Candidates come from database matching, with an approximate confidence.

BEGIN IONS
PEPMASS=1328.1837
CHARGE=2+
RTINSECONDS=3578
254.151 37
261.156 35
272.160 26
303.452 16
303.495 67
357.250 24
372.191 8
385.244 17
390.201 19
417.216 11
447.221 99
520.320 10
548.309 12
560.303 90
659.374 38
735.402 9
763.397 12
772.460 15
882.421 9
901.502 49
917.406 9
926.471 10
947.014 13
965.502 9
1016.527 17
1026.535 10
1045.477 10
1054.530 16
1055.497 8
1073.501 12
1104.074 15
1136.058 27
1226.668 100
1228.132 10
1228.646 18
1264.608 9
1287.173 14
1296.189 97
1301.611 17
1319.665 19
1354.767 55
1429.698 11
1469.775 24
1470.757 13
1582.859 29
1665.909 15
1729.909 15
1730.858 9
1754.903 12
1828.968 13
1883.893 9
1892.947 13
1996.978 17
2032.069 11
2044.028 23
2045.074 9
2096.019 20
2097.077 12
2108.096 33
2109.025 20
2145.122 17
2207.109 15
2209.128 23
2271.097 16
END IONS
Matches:
#1 LSAIYGGTYM(ox)LDKPIDEIVLGEGGK (prob. 0.99)
Elemental formula: C119H191N27O39S
Theoretical neutral mass: 2654.3513 Da
Cleavages seen: 18 of 24
Neutral mass: 2654.353 Da
Order not shown by the fragments: L1-S2, G6-T8, P14-I15, G23-K25
Explained peaks:
y3: 261.156
y4: 390.201
y5: 447.221
y6: 560.303
y7: 659.374
y8: 772.460
y9: 901.502
y10: 1016.527
y12: 1226.668
y13: 1354.767
y14: 1469.775
y14^2: 735.402
y15: 1582.859
y16: 1729.909
y17: 1892.947
y20: 2108.096
y20^2: 1054.530
y21: 2271.097
y21^2: 1136.058
y23^2: 1228.132
b3: 272.160
b4: 385.244
b5: 548.309
b8: 763.397
b9: 926.471
b10: 1073.501
b12: 1301.611
b13: 1429.698
b17: 1883.893
b18: 1996.978
b20: 2209.128
y4-H2O: 372.191
y16-CH4SO: 1665.909
y17-CH4SO: 1828.968
y21-CH4SO^2: 1104.074
b3-H2O: 254.151
b10-H2O: 1055.497
b19-CH4SO: 2032.069
a4: 357.250
parent-CH4SO^2: 1296.189
parent-NH3^2: 1319.665

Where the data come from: The biological source of the sample is Drosophila melanogaster. The sample: material: cultured cells; medium: Schneider's Drosophila medium; time: 48 h. Cleavage enzyme: trypsin. Instrument: Q Exactive HF, HCD.